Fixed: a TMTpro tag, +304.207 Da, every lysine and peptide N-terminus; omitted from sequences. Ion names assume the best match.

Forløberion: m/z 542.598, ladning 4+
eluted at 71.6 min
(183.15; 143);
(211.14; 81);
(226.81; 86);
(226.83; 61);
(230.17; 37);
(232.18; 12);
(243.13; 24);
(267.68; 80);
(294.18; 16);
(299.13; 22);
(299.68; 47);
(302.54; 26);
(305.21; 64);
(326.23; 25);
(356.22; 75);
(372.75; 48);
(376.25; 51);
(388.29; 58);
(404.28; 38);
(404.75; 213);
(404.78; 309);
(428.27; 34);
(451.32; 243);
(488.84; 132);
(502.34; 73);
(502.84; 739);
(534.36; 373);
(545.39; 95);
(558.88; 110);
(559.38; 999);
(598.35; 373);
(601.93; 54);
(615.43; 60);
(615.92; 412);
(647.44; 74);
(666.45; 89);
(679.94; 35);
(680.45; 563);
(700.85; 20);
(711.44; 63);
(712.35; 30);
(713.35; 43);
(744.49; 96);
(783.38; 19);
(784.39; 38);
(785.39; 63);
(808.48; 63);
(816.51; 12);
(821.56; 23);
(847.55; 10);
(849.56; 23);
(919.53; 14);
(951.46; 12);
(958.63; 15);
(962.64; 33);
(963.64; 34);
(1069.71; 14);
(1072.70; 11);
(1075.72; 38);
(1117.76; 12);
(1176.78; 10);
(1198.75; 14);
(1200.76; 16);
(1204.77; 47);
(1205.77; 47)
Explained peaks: 559.38 = b5++ | 502.84 = b4++ | 680.45 = b7++ | 615.92 = b6++ | 534.36 = y2-CH4SO | 598.35 = y2 | 404.78 = b2++ | 451.32 = y1 | 404.75 = y4++ | 183.15 = int PI-CO | 744.49 = y4-CH4SO | 211.14 = int PI | 267.68 = y2-CH4SO++ | 356.22 = y3++ | 647.44 = y3-CH4SO | 305.21 = tag ion | 711.44 = y3 | 376.25 = b1 | 372.75 = y4-CH4SO++ | 299.68 = y2++ | 243.13 = int LE | 919.53 = y5-H2O | 1117.76 = b5
Likeliest peptide: AKPVLLEPIM(ox)K (almost certain)
PTMs: oxidation on M10 | Theoretical neutral mass: 2166.3632 Da | Cleavages seen: 9 of 10 | Observed mass: 2166.363 Da | Stretches of unproven order: P3-V4

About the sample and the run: Peptides were generated by digestion with trypsin. Run on Orbitrap Fusion Lumos.